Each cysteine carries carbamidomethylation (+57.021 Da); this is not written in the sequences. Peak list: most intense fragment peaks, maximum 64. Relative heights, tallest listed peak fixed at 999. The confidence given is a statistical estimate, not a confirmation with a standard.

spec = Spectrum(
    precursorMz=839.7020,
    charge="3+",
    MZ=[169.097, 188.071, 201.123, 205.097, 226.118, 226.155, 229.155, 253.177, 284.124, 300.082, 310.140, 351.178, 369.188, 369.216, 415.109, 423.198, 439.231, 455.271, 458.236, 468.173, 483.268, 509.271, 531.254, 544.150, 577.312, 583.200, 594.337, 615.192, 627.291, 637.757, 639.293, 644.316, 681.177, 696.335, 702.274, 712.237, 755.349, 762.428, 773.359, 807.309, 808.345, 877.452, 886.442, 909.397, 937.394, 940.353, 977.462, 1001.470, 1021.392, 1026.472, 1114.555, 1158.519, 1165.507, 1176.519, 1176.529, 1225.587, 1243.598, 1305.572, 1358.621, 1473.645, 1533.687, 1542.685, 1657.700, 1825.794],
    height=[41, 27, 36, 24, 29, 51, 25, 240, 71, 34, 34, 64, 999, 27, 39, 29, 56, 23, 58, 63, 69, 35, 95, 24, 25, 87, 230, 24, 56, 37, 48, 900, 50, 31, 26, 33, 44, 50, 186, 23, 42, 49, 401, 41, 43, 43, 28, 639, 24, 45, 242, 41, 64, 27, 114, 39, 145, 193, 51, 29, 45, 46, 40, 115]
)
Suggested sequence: RPDPKPADS[Phospho]DDEIDIEPREGW
How sure: near certain, 99%
Theoretical neutral mass: 2516.0857 Da
Mass error: -0.6 ppm
Bond coverage: 13 of 20
Peak labels: {"y1": 205.097, "y5": 644.316, "y6": 773.359, "y7": 886.442, "y8": 1001.470, "y9": 1114.555, "y10": 1243.598, "y11": 1358.621, "y12": 1473.645, "b3": 369.188, "b5": 594.337, "b7": 762.428, "b8": 877.452, "b8^2": 439.231, "b11^2": 637.757, "b12^2": 702.274, "b16^2": 937.394, "y5-NH3": 627.291, "y6-H2O": 755.349, "y10-H2O": 1225.587, "y13-H3PO4": 1542.685, "y14-H3PO4": 1657.700, "y16-H3PO4": 1825.794, "b3-H2O": 351.178, "b5-NH3": 577.312, "b10-H3PO4^2": 531.254, "b11-H3PO4": 1176.529, "b12-H3PO4": 1305.572, "b14-H3PO4": 1533.687, "internal-PA": 169.097, "internal-PK": 226.155, "internal-PAD": 284.124, "internal-PDP": 310.140, "internal-PKPAD": 509.271, "internal-PADS[Phospho]DD": 681.177}

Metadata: The sample material stems from Caenorhabditis elegans. Recorded for this sample: strain: syp-4::ha(ie29); gfp::cosa-1(meIs8); genotype: HA-tagged SYP-4, GFP-tagged COSA-1; material: meiotic nuclei from germline; time: young adult (48 hours after L1); medium: peptone-enriched nematode growth medium with E. coli OP50; treatment: bait: anti-HA antibody (SYP-4::HA); extract: anti-HA immunoprecipitation, in-gel digestion. Proteins were digested with chymotrypsin.